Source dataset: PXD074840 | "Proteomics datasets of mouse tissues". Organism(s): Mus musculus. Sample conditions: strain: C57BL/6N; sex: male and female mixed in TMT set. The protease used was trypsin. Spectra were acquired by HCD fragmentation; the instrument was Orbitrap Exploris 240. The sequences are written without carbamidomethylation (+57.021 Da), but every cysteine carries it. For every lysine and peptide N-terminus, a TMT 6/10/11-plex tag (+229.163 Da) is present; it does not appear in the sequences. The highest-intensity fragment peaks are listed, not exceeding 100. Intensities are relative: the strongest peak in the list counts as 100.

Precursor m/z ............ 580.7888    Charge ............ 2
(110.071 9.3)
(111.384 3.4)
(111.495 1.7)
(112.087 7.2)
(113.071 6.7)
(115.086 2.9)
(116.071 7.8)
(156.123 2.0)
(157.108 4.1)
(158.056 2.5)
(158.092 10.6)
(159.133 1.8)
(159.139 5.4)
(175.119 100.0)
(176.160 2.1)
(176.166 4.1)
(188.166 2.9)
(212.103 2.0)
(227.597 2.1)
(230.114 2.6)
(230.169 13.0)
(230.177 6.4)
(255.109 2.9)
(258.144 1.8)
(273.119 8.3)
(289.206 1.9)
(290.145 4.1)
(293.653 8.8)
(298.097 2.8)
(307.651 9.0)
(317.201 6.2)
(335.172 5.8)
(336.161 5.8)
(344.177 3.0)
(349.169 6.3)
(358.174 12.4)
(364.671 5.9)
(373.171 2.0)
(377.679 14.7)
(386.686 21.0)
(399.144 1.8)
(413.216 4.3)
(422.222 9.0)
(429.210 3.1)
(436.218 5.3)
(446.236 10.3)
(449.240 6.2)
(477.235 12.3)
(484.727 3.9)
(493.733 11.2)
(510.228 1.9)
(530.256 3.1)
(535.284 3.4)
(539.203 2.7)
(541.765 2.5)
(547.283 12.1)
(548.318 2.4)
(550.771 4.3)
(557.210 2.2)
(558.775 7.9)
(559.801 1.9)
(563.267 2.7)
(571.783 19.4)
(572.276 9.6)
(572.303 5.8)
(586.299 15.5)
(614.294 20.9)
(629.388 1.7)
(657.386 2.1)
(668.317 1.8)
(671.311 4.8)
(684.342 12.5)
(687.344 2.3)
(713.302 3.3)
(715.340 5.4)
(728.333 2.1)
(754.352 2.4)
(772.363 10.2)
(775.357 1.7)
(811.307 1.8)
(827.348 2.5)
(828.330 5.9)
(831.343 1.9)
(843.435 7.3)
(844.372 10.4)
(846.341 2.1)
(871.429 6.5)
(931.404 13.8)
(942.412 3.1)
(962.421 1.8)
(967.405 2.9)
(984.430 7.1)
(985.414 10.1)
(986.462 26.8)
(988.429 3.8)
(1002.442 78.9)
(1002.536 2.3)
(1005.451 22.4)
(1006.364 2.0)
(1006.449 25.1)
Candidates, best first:
#1 SCHTGVDR [almost certain, 99%]
Modifications: only the fixed ones
Explained intensity: 56%
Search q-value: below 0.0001
Neutral mass: 1159.563 Da
Stretches of unproven order: none
Ions assigned:
* 175.119 = y1
* 290.145 = y2
* 446.236 = y4
* 547.283 = y5
* 684.342 = y6
* 844.372 = y7
* 317.201 = b1
* 477.235 = b2
* 614.294 = b3
* 715.340 = b4
* 358.174 = b4^2+
* 772.363 = b5
* 386.686 = b5^2+
* 871.429 = b6
* 436.218 = b6^2+
* 986.462 = b7
* 493.733 = b7^2+
* 157.108 = y1-H2O
* 158.092 = y1-NH3
* 273.119 = y2-NH3
* 429.210 = y4-NH3
* 530.256 = y5-NH3
* 827.348 = y7-NH3
* 349.169 = b4-H2O^2+
* 754.352 = b5-H2O
* 377.679 = b5-H2O^2+
* 484.727 = b7-H2O^2+
* 289.206 = a1
* 449.240 = a2
* 586.299 = a3
* 687.344 = a4
* 843.435 = a6
* 571.783 = precursor-H2O^2+
* 572.276 = precursor-NH3^2+
* 258.144 = internal TGV
* 298.097 = internal CH
* 373.171 = internal TGVD
* 399.144 = internal CHT
* 110.071 = H immonium
* 112.087 = R-NH3 immonium
* 230.169 = tag ion